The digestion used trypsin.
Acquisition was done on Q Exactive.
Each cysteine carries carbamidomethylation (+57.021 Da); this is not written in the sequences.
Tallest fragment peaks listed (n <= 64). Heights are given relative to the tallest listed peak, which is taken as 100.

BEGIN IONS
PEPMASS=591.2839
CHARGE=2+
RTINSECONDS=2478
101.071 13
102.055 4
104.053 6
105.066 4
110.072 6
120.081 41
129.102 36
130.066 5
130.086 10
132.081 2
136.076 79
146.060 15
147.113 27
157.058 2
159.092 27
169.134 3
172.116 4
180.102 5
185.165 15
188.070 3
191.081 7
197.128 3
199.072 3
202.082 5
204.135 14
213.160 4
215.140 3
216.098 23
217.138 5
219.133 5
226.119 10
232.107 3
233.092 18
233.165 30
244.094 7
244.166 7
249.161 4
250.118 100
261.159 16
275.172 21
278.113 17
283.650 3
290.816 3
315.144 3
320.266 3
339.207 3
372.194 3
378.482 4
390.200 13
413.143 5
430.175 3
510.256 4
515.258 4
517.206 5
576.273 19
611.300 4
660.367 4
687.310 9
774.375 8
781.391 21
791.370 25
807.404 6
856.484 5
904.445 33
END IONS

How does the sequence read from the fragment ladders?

Precursor m/z 591.2839 at 2+ works out to 1180.553 Da neutral mass.

For the y series, read from the C-terminus and start from water plus a proton (19.018):
y1 147.113: +128.095 = K
y2 204.135: +57.022 = G
y3 275.172: +71.037 = A
y4 390.200: +115.028 = D
y5 576.273: +186.073 = W
y7 791.370: +215.097 = a gap that could be N + T, or Q + S
y8 904.445: +113.075 = L/I
Last y -> MH+ (whole peptide): 277.12 = a gap that could be N + Y

Result: [277.12]L[215.097]WDAGK, incomplete where a mass is shown. Any L could be I.

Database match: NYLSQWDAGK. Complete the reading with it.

NY accounts for the 277.12 gap (calc. 277.106).
SQ accounts for the 215.097 gap (calc. 215.091).
Calculated mass 1180.551 Da; observed 1180.553 Da.

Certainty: 99%
Fragment annotation: 101.071 imm(Q); 129.102 y(1)-H2O; 130.086 y(1)-NH3; 136.076 imm(Y); 147.113 y(1); 159.092 imm(W); 204.135 y(2); 216.098 int(SQ); 244.094 int(DAG); 250.118 a(2); 275.172 y(3); 278.113 b(2); 315.144 int(QW); 390.200 y(4); 430.175 int(QWD); 515.258 int(LSQW); 517.206 int(SQWD); 576.273 y(5); 687.310 y(6)-NH3; 791.370 y(7); 904.445 y(8)